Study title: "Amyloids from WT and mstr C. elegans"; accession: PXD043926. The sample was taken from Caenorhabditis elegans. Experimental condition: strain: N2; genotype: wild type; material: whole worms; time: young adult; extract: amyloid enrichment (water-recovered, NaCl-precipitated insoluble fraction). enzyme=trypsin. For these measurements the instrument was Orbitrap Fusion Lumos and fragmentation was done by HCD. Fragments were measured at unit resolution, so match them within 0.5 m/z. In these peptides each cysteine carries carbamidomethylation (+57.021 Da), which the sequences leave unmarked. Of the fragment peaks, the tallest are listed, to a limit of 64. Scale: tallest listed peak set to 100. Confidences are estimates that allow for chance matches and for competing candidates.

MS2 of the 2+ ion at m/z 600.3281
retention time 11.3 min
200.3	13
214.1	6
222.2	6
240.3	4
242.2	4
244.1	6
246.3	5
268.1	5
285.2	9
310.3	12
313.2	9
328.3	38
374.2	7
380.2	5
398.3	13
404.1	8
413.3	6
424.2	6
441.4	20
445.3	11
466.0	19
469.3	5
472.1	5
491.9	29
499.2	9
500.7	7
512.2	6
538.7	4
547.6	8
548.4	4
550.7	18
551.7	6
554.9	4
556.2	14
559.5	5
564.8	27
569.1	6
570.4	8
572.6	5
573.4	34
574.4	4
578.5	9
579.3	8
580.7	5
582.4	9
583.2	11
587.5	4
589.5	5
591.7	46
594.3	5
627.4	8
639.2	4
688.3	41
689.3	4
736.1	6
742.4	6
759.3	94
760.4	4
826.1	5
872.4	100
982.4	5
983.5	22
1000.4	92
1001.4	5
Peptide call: AKQLADQAQAR (secure)
Formula: C49H86N18O17
Theoretical neutral mass: 1198.6418 Da
Mass error: -0.2 ppm
Matched intensity: 70%
Bond coverage: 9 of 10
Protein: Large ribosomal subunit protein eL19 (rpl-19, O02639)
Neutral mass: 1198.642 Da
Labelled peaks:
- 200.3: b2
- 246.3: y2
- 310.3: b3-H2O
- 328.3: b3
- 374.2: y3
- 413.3: a4
- 424.2: b4-NH3
- 441.4: b4
- 445.3: y4
- 491.9: y9-H2O 2+
- 512.2: b5
- 564.8: y10 2+
- 573.4: y5
- 574.4: y5 M+1
- 591.7: precursor-H2O 2+
- 627.4: b6
- 688.3: y6
- 689.3: y6 M+1
- 742.4: y7-NH3
- 759.3: y7
- 760.4: y7 M+1
- 872.4: y8
- 983.5: y9-NH3
- 1000.4: y9
- 1001.4: y9 M+1